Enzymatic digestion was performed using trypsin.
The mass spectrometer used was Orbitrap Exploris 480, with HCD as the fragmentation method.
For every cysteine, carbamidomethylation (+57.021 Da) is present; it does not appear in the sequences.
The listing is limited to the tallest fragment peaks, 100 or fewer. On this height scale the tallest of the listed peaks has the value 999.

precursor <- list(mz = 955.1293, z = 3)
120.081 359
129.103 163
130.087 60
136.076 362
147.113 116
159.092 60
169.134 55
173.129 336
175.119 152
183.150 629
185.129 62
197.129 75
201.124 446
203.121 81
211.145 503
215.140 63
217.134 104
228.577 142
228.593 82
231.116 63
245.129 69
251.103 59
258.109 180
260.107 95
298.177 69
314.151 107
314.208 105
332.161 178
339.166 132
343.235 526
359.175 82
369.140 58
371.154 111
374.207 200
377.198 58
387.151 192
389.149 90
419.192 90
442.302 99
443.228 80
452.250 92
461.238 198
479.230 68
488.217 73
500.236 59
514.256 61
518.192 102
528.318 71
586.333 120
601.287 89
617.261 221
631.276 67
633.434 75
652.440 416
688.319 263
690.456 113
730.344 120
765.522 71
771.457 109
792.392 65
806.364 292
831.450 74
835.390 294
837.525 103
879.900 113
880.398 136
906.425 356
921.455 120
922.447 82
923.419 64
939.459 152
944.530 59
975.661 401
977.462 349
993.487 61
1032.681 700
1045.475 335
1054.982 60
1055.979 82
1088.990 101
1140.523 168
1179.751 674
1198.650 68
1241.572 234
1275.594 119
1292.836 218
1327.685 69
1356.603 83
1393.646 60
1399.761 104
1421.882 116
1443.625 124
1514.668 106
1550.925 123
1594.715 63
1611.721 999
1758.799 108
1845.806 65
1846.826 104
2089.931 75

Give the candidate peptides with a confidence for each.
1. SLIPIYSPFSFPASDTYAAFSSHMAR | confident, 99%

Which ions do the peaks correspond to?
120.081 [imm. F], 136.076 [imm. Y], 173.129 [a(2)], 175.119 [y(1)], 201.124 [b(2)], 314.151 [int SPF-H2O], 314.208 [b(3)], 332.161 [int SPF], 371.154 [int PASD], 374.207 [int PIY], 377.198 [y(3)], 419.192 [int SPFS], 461.238 [int PIYS], 479.230 [int PFSF], 514.256 [y(4)], 601.287 [y(5)], 688.319 [y(6)], 806.364 [y(15)++], 835.390 [y(7)], 879.900 [y(16)++], 880.398 [y(16)++ isotope], 906.425 [y(8)], 923.419 [y(17)++], 977.462 [y(9)], 1045.475 [y(19)++], 1088.990 [y(20)++], 1140.523 [y(10)], 1241.572 [y(11)], 1275.594 [y(23)++], 1356.603 [y(12)], 1443.625 [y(13)], 1514.668 [y(14)], 1611.721 [y(15)], 1758.799 [y(16)], 1845.806 [y(17)], 2089.931 [y(19)]

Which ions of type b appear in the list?
b2 and b3.

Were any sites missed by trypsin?
None present.

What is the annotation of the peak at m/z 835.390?
m/z: 835.390 | Ion: y(7) | Description: the last 7 residues (FSSHMAR), charge 1+

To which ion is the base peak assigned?
Assignment for m/z 1611.721: y(15), i.e. the last 15 residues (PASDTYAAFSSHMAR), charge 1+.